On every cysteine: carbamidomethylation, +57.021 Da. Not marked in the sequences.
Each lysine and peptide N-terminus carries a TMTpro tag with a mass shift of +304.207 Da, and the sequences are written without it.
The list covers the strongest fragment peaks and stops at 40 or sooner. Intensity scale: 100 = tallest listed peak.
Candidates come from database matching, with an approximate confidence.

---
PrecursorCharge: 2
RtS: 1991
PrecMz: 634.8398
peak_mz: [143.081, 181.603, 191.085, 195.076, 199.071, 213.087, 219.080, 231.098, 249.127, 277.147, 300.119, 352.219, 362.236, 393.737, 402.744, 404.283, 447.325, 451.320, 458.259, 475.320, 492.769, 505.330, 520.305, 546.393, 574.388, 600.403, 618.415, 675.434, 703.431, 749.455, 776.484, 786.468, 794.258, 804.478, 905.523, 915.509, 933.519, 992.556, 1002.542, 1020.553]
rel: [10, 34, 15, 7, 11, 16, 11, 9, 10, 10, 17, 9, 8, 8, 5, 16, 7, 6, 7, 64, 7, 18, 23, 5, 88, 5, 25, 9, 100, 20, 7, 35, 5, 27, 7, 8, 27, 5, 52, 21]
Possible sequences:
- GLVETESMV	99%
Mods: only the fixed ones; Mass error: -0.3 ppm; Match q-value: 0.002; Order not shown by the fragments: M8-V9
Peaks accounted for: 249.13 y2, 362.24 b1, 475.32 b2, 574.39 b3, 703.43 b4, 804.48 b5, 933.52 b6, 1020.55 b7, 786.47 b5-H2O, 915.51 b6-H2O, 1002.54 b7-H2O, 447.33 a2, 546.39 a3, 675.43 a4, 776.48 a5, 905.52 a6, 992.56 a7, 191.09 internal SM-CO, 213.09 internal ET-H2O, 219.08 internal SM, 231.10 internal ET

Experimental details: Sample from Mus musculus. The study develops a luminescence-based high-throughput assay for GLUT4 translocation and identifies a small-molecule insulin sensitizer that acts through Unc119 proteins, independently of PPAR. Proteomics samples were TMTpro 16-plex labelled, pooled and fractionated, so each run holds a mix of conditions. Sample details: multiplex: pooled TMTpro-16plex channels of mixed experimental conditions. Enzymatic digestion was performed using trypsin. Measured on Orbitrap Eclipse (HCD).